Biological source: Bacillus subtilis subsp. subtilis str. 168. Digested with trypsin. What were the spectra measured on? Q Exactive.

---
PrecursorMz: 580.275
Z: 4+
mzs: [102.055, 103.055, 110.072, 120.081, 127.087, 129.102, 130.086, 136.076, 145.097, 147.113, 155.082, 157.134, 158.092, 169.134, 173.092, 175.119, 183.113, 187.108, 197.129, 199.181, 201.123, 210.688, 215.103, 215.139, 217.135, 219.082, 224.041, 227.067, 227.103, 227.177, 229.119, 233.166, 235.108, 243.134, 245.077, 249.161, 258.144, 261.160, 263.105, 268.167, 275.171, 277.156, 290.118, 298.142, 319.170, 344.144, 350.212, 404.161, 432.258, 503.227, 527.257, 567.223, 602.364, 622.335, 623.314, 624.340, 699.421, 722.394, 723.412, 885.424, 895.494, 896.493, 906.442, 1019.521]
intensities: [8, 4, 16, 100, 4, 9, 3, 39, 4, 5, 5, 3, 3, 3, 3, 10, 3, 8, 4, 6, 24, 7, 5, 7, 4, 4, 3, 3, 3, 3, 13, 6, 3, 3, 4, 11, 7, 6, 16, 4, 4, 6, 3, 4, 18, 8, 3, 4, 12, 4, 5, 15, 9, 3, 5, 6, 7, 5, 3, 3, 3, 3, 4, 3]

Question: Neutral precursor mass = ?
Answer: It comes to 2317.071 Da, via (m/z − 1.00728) × 4.

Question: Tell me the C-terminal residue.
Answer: K, lysine.

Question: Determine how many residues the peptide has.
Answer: 19 residues.

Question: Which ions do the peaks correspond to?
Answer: imm(E) (102.055); imm(H) (110.072); imm(F) (120.081); y1-H2O (129.102); y1-NH3 (130.086); imm(Y) (136.076); y1 (147.113); b2-CH4SO (155.082); DV-CO internal (187.108); II-CO internal (199.181); VE-CO internal (201.123); DV internal (215.103); EI-CO internal (215.139); b2 (219.082); ED-H2O internal (227.067); II internal (227.177); VE internal (229.119); EI internal (243.134); ED internal (245.077); y2-NH3 (258.144); y2 (275.171); b3 (290.118); EDV internal (344.144); b4 (404.161); b5-CH4SO (503.227); y4 (527.257); b5 (567.223); y7 (906.442); y8 (1019.521)

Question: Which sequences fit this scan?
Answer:
  M(+15.99)AANYFEDVEIIELHHDQK | very strong, 99%

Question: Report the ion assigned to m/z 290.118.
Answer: The m/z 290.118 peak is b3, meaning the first 3 residues (MAA), charge 1+.